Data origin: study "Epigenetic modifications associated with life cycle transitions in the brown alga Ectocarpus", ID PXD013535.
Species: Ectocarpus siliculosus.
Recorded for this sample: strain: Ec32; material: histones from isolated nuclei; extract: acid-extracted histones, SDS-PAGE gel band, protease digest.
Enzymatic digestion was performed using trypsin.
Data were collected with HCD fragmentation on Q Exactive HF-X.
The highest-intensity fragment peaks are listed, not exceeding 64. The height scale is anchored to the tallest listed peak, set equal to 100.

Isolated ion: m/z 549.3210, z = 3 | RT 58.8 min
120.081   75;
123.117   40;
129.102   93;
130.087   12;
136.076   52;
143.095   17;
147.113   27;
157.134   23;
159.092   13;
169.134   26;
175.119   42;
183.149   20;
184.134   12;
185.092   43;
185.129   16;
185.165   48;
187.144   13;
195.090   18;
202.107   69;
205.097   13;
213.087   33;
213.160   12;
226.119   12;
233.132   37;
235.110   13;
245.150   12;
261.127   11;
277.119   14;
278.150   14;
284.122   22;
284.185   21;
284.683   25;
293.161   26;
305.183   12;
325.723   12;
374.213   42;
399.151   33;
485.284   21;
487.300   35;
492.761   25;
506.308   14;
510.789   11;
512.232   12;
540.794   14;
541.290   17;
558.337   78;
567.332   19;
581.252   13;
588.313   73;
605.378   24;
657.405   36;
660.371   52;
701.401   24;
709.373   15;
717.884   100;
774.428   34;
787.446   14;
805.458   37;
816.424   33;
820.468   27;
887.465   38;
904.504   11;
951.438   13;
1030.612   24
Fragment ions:
175.119 → y1 +R
487.300 → y4 +LAQ
558.337 → y5 +A
657.405 → y6 +V
820.468 → y7 +Y
1030.612 → y9 +PI
261.127 → b2 +M(ox)L
374.213 → b3 +L
233.132 → a2
136.076 → Y immonium
Candidate peptides: {"M(ox)LLNKPIYVALAQR": "firm"}
Mods: oxidation on M1
Elemental formula: C75H128N20O19S
Theoretical neutral mass: 1644.9385 Da
Precursor mass error: +1.6 ppm
Cleavages seen: 8 of 13
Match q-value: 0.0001
Taxon: Ectocarpus siliculosus
Precursor neutral mass: 1644.941 Da
Order not fixed by the main ion series: M1-L2, N4-K5, P6-I7, L11-Q13